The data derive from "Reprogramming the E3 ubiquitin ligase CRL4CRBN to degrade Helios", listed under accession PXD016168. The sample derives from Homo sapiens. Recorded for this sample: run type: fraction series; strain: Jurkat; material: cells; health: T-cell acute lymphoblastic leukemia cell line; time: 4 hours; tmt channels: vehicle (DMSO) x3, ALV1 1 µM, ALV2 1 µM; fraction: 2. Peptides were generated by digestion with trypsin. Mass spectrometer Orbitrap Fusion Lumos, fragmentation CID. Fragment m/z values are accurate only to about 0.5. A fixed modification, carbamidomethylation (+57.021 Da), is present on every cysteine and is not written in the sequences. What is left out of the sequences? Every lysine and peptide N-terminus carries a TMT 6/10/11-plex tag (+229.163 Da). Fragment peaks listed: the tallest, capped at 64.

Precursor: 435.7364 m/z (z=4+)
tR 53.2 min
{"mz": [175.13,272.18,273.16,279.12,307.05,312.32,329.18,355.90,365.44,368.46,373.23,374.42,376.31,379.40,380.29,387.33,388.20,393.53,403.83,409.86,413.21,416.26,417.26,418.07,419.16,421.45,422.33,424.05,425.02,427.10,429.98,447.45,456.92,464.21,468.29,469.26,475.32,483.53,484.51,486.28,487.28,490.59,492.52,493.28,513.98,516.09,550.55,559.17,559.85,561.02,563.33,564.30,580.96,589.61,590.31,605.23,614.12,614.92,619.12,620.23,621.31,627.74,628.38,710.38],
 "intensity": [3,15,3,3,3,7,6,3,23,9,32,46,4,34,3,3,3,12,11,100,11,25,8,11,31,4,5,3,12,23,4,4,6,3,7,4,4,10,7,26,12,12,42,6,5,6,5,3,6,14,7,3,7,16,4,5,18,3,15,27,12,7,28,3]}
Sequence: SVFGHICSHLTPR, 0.99
Precursor error: +1.4 ppm | Intensity explained: 47% | Protein's organism: Homo sapiens | Residues the ladder does not order: S1-V2, I6-C7, S8-H9
Fragment annotation: 374.42 (y9+++), 492.52 (y8++), 379.40 (b5++), 373.23 (y3), 419.16 (b9+++), 620.23 (b4), 486.28 (y4), 416.26 (b2), 589.61 (y10++), 272.18 (y2), 561.02 (y9++), 621.31 (b4 isotope), 490.59 (b11+++), 393.53 (y10+++), 417.26 (b2 isotope), 563.33 (b3), 468.29 (y4-H2O), 564.30 (b3 isotope), 175.13 (y1), 710.38 (y6)